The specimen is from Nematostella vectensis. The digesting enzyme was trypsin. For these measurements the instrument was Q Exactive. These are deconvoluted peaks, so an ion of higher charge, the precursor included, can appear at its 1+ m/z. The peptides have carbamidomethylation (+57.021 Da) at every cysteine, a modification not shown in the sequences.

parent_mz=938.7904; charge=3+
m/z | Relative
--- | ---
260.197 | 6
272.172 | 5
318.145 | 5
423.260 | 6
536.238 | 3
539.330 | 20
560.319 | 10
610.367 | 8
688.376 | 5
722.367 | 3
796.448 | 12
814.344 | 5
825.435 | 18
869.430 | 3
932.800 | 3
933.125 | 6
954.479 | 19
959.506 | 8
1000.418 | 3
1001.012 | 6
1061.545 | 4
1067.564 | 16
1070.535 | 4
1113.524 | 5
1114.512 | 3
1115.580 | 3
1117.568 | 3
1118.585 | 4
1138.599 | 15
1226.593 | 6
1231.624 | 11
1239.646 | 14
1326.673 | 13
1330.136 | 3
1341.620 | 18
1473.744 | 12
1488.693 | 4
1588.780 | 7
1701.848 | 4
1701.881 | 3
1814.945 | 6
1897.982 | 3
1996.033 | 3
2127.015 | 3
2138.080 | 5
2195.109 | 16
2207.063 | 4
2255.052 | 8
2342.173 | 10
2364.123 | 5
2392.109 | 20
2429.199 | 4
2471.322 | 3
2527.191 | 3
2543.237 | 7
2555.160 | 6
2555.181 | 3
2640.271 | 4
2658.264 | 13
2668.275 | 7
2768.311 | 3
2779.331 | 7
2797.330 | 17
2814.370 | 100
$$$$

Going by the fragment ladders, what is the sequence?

The precursor m/z of 938.7904 at charge 3+ translates to a neutral mass of 2813.349 Da.

y ions: C-terminus first, starting mass water plus a proton (19.018):
y2 260.197: +241.179 = maybe K + L/I; order not shown
y3 423.260: +163.063 = Y
y4 560.319: +137.059 = H
y5 688.376: +128.057 = Q
y6 825.435: +137.059 = H
y7 954.479: +129.044 = E
y8 1067.564: +113.085 = L/I
y9 1138.599: +71.035 = A
y10 1239.646: +101.047 = T
y11 1326.673: +87.027 = S
y12 1473.744: +147.071 = F
y13 1588.780: +115.036 = D
y14 1701.848: +113.068 = L/I
y15 1814.945: +113.097 = L/I
y17 2138.080: +323.135 = maybe H + W; order not shown
y18 2195.109: +57.029 = G
y19 2342.173: +147.064 = F
y20 2429.199: +87.026 = S
y21 2543.237: +114.038 = N
y22 2658.264: +115.027 = D
Delta mass, final y ion to intact peptide (MH+): 156.09 = maybe R, or G + V; order not shown

Starting from a proton (1.007), the b series reads from the N-terminus:
b 814.344: +813.337 = a stretch of undetermined residues
b 1000.418: +186.074 = W
b 1226.593: +226.175 = perhaps L/I + L/I
b 1341.620: +115.027 = D
b 1488.693: +147.073 = F
b 2255.052: +766.359 = a stretch of undetermined residues
b 2392.109: +137.057 = H
b 2555.181: +163.072 = Y
b 2668.275: +113.094 = L/I
Last b ion to MH+ minus water: 128.07 = K

Joining the ladders at b 814.344 and y 2138.080: 137.06 = H

Together the steps give [156.09 Da]DNSFGHWLLDFSTALEHQHYLK, with each open stretch written as its mass. Mass does not tell L from I, so L stands for either.

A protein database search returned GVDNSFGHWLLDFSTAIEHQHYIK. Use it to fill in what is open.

156.09: GV, 156.090 by calculation
Whole peptide: calculated 2813.356 Da, measured 2813.349.

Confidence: almost certain
Annotated peaks: 260.197 is y2, 423.260 is y3, 560.319 is y4, 688.376 is y5, 814.344 is b8, 825.435 is y6, 933.125 is parent-NH3³⁺, 954.479 is y7, 1000.418 is b9, 1001.012 is y16²⁺, 1067.564 is y8, 1138.599 is y9, 1226.593 is b11, 1239.646 is y10, 1326.673 is y11, 1341.620 is b12, 1473.744 is y12, 1488.693 is b13, 1588.780 is y13, 1701.848 is y14, 1814.945 is y15, 2138.080 is y17, 2195.109 is y18, 2255.052 is b20, 2342.173 is y19, 2364.123 is a21, 2392.109 is b21, 2429.199 is y20, 2527.191 is a22, 2543.237 is y21, 2555.181 is b22, 2640.271 is y22-H2O, 2658.264 is y22, 2668.275 is b23, 2814.370 is parent